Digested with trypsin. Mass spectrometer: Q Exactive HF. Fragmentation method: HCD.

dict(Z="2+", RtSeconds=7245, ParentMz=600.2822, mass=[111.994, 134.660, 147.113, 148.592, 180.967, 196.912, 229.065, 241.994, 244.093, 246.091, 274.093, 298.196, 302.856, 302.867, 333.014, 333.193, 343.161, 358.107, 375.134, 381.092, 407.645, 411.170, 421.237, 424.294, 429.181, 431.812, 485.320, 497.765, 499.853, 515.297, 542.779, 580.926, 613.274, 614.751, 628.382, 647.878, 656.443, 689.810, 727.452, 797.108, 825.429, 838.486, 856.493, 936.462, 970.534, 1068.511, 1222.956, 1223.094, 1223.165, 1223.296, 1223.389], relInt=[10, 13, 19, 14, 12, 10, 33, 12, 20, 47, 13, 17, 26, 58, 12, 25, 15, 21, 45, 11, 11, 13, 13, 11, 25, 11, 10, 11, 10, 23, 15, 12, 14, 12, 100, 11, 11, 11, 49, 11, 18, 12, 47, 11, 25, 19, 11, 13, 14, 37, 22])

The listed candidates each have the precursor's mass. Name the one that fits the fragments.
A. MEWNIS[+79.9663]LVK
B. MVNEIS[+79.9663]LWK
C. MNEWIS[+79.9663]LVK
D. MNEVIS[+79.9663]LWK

The answer is D.

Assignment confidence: confident
Ions assigned: 147.113 -> y1, 333.193 -> y2, 613.274 -> y4, 825.429 -> y6, 1068.511 -> y8, 246.091 -> b2, 375.134 -> b3, 515.297 -> y4-H3PO4, 628.382 -> y5-H3PO4, 727.452 -> y6-H3PO4, 856.493 -> y7-H3PO4, 936.462 -> y7-H2O, 970.534 -> y8-H3PO4, 229.065 -> b2-NH3, 358.107 -> b3-NH3, 244.093 -> int(NE), 343.161 -> int(NEV)